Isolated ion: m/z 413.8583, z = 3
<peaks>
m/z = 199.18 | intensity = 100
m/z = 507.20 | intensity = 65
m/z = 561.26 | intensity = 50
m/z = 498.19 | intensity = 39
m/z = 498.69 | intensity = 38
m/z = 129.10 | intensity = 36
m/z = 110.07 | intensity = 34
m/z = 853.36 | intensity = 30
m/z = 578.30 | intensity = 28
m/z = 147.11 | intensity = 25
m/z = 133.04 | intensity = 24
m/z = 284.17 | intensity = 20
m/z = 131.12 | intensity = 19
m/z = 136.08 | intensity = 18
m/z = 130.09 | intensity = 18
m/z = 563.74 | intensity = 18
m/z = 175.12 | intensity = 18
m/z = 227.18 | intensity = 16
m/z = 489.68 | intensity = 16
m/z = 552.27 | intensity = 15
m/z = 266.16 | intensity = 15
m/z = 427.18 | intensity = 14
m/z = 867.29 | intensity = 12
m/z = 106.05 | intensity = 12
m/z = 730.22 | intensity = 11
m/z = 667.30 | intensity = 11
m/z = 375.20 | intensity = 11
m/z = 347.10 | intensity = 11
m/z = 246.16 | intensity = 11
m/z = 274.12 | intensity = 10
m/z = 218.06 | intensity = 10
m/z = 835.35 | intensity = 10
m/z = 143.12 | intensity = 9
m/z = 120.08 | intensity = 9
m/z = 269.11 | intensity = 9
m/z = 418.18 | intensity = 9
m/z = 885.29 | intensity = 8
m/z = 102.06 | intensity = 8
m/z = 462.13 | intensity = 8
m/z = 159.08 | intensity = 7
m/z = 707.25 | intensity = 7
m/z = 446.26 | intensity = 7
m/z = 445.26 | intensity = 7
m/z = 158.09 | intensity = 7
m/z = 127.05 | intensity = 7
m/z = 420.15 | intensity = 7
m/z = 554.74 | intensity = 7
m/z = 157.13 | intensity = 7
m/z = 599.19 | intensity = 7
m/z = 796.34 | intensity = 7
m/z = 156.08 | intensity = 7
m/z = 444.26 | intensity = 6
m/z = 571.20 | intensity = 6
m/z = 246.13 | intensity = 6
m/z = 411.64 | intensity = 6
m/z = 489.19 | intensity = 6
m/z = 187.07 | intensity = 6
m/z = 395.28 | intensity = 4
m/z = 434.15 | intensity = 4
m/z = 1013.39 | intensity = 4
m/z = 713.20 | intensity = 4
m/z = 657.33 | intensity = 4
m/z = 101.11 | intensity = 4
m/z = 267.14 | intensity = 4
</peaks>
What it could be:
1) LLC[Carbamidomethyl]GEDHMHK: 0.99
PTMs: carbamidomethylation on C3; Monoisotopic mass: 1238.5536 Da; Precursor error: -0.4 ppm; Neutral mass: 1238.553 Da; Order not fixed by the main ion series: H7-M8
Peak labels: immonium K (101.11) | immonium E (102.06) | immonium H (110.07) | y(1)-H2O+ (129.10) | y(1)-NH3+ (130.09) | immonium C(cam) (133.04) | y(1)+ (147.11) | int(GE-CO) (159.08) | int(GE) (187.07) | a(2)+ (199.18) | int(C[Carbamidomethyl]G) (218.06) | b(2)+ (227.18) | int(LC[Carbamidomethyl]-CO) (246.13) | y(2)-H2O+ (266.16) | y(2)-NH3+ (267.14) | int(HM) (269.11) | int(LC[Carbamidomethyl]) (274.12) | y(2)+ (284.17) | int(C[Carbamidomethyl]GE) (347.10) | y(7)-H2O++ (418.18) | y(7)++ (427.18) | int(C[Carbamidomethyl]GED) (462.13) | y(8)-H2O++ (498.19) | y(8)-NH3++ (498.69) | y(8)++ (507.20) | y(4)+ (552.27) | y(9)-H2O++ (554.74) | y(9)++ (563.74) | y(5)+ (667.30) | y(6)+ (796.34) | y(7)-H2O+ (835.35) | y(7)+ (853.36) | y(8)+ (1013.39)

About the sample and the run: The sample was taken from Toxoplasma gondii RH. About 2 billion tachyzoites given 150 µM biotin for 24 h, lysed in RIPA, streptavidin magnetic bead enrichment, on-bead trypsin digestion, C18 desalting; nano-UPLC C18 30-min gradient, Q Exactive DDA top-20 HCD, positive mode. Recorded for this sample: strain: RH Δku80 TATi; material: tachyzoites; treatment: biotin; dose: 150 µM; time: 24 h; medium: ED1 medium in human foreskin fibroblasts; extract: streptavidin pulldown. The digestion used trypsin. What were the spectra measured on? Q Exactive.